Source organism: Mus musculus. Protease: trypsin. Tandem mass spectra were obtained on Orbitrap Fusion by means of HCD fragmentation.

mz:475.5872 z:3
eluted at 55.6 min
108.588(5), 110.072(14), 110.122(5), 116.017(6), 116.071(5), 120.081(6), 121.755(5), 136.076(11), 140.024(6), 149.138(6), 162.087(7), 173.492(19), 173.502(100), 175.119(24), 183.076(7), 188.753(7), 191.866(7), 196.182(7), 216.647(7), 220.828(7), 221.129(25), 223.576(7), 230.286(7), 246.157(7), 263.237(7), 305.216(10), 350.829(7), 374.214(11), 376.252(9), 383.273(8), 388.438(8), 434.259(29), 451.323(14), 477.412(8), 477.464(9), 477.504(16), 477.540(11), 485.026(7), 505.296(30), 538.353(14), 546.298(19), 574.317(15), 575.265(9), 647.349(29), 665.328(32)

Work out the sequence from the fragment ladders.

The precursor has m/z 475.5872 and charge 3+, which gives a neutral mass of 1423.740 Da.

y series read C-terminus first; origin at water plus a proton (19.018):
y1 175.119: +156.101 = R
y3 374.214: +199.095 = a gap that fits A + Q (order open)
y5 546.298: +172.084 = a gap that fits A + T (order open)
y6 647.349: +101.051 = T
The whole peptide (MH+) lies 777.40 above the last y ion, matching unidentified residues

b series | from N-terminus | start H+ (1.007):
b1 434.259: +433.252 = E with the terminal +304.21
b2 505.296: +71.037 = A
b3 665.328: +160.032 = C(+57.02)

Across the two ladders, b 665.328 to the complement of y 647.349: 113.08 = L/I

So far the sequence reads [+304.2071]-EAC[+57.0215]LT[gap 172.084][gap 199.095]R, with masses in place of the unread parts. Mass does not tell L from I, so L stands for either.

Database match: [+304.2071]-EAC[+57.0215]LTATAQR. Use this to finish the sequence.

172.084 Da is AT, whose residues add up to 172.085.
199.095 Da is AQ, whose residues add up to 199.096.
The whole peptide comes to 1423.741 Da, against 1423.740 measured.

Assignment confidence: near certain
Fragment annotation: y1+ = 175.119 | intact tag = 305.216 | y3+ = 374.214 | b1+ = 434.259 | b2+ = 505.296 | y5+ = 546.298 | y6+ = 647.349 | b3+ = 665.328